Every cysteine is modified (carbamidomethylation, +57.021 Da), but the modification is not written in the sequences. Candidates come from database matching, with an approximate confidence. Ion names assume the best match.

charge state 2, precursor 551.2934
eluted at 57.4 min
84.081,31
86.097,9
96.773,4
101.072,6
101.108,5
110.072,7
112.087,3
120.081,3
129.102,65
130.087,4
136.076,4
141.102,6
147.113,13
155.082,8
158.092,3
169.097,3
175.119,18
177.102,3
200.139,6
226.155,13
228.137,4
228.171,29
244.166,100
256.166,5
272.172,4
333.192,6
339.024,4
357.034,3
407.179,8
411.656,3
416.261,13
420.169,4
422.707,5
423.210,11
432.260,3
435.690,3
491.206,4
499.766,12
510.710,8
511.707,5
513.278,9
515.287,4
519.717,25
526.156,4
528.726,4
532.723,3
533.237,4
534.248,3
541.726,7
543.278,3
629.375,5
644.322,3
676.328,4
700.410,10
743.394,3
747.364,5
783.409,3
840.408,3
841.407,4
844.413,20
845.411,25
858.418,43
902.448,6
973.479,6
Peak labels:
| m/z | ion |
|---|---|
| 147.113 | y1 |
| 244.166 | y2 |
| 902.448 | y8 |
| 973.479 | y9 |
| 200.139 | b2 |
| 515.287 | b5 |
| 644.322 | b6 |
| 743.394 | b7 |
| 858.418 | b8 |
| 129.102 | y1-H2O |
| 130.087 | y1-NH3 |
| 226.155 | y2-H2O |
| 840.408 | b8-H2O |
| 101.108 | a1 |
| 84.081 | imm K-NH3 |
| 86.097 | imm L/I |
Best hit: KASLDEVDPK, probability 99%
PTMs: none
Formula: C47H80N12O18
Monoisotopic mass: 1100.5714 Da
Mass error: +0.8 ppm
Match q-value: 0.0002
Neutral mass: 1100.572 Da

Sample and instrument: Proteolytic enzyme: trypsin. Fragmentation was carried out by HCD, with Q Exactive as the instrument.